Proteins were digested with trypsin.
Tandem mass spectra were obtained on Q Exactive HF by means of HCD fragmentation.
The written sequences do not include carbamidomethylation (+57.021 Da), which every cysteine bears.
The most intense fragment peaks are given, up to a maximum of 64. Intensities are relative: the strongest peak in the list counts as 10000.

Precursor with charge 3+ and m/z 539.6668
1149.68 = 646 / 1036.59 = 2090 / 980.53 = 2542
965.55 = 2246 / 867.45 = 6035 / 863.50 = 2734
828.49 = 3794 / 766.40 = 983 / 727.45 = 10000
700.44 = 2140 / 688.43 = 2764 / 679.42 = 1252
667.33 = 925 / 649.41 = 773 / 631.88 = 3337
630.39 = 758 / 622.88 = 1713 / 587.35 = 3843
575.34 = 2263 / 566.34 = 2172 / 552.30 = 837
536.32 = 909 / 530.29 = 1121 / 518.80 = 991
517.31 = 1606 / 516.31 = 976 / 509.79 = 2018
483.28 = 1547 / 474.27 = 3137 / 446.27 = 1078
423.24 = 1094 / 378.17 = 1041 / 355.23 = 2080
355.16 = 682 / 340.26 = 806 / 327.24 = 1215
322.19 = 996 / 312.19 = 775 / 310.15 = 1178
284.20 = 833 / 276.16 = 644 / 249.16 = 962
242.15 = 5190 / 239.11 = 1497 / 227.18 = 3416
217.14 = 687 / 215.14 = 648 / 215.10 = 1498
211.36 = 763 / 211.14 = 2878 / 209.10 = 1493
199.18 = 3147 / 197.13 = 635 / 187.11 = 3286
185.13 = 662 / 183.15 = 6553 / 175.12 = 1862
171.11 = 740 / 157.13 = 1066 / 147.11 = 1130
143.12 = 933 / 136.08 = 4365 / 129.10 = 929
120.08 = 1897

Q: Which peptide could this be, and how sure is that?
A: AGILIIAHTPLASALR, confident

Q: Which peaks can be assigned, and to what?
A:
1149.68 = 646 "y11" / 1036.59 = 2090 "y10" / 980.53 = 2542 "none"
965.55 = 2246 "y9" / 867.45 = 6035 "none" / 863.50 = 2734 "none"
828.49 = 3794 "y8" / 766.40 = 983 "none" / 727.45 = 10000 "y7"
700.44 = 2140 "none" / 688.43 = 2764 "y13(2+)" / 679.42 = 1252 "y13-H2O(2+)"
667.33 = 925 "none" / 649.41 = 773 "none" / 631.88 = 3337 "y12(2+)"
630.39 = 758 "y6" / 622.88 = 1713 "y12-H2O(2+)" / 587.35 = 3843 "none"
575.34 = 2263 "y11(2+)" / 566.34 = 2172 "y11-H2O(2+)" / 552.30 = 837 "none"
536.32 = 909 "none" / 530.29 = 1121 "none" / 518.80 = 991 "y10(2+)"
517.31 = 1606 "y5" / 516.31 = 976 "none" / 509.79 = 2018 "y10-H2O(2+)"
483.28 = 1547 "y9(2+)" / 474.27 = 3137 "y9-H2O(2+)" / 446.27 = 1078 "y4"
423.24 = 1094 "int. IAHT" / 378.17 = 1041 "none" / 355.23 = 2080 "b4"
355.16 = 682 "none" / 340.26 = 806 "int. ILI" / 327.24 = 1215 "a4"
322.19 = 996 "int. IAH" / 312.19 = 775 "int. TPL" / 310.15 = 1178 "int. AHT"
284.20 = 833 "int. GIL" / 276.16 = 644 "none" / 249.16 = 962 "none"
242.15 = 5190 "b3" / 239.11 = 1497 "int. HT" / 227.18 = 3416 "int. IL"
217.14 = 687 "none" / 215.14 = 648 "none" / 215.10 = 1498 "none"
211.36 = 763 "none" / 211.14 = 2878 "int. PL" / 209.10 = 1493 "int. AH"
199.18 = 3147 "int. IL-CO" / 197.13 = 635 "none" / 187.11 = 3286 "none"
185.13 = 662 "int. IA" / 183.15 = 6553 "int. PL-CO" / 175.12 = 1862 "y1"
171.11 = 740 "int. GI" / 157.13 = 1066 "int. IA-CO" / 147.11 = 1130 "none"
143.12 = 933 "int. GI-CO" / 136.08 = 4365 "none" / 129.10 = 929 "none"
120.08 = 1897 "none"